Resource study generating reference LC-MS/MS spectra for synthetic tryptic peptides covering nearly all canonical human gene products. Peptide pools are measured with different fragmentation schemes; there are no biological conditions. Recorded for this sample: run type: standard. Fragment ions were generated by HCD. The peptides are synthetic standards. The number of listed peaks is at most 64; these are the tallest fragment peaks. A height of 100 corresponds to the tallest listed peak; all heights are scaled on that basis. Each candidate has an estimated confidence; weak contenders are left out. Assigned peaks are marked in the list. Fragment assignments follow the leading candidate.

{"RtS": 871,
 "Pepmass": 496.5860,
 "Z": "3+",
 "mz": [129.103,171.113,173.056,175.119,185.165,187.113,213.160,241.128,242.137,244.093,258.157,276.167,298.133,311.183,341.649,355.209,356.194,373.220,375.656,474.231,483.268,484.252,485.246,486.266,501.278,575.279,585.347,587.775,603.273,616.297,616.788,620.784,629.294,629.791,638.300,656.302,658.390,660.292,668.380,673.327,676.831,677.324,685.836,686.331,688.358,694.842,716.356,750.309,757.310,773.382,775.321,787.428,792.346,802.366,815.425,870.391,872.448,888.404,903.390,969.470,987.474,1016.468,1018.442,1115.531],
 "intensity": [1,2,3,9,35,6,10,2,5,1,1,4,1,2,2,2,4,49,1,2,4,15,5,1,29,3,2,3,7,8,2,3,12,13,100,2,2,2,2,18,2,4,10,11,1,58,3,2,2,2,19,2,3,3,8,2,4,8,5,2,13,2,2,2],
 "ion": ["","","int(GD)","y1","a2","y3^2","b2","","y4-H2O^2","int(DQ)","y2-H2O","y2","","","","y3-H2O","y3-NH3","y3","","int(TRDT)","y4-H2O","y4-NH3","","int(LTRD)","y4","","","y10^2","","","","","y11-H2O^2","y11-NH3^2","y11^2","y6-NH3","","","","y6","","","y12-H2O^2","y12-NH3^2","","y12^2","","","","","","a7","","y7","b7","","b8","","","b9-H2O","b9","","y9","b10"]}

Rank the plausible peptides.
VLTRDTEGDQPTR (very strong)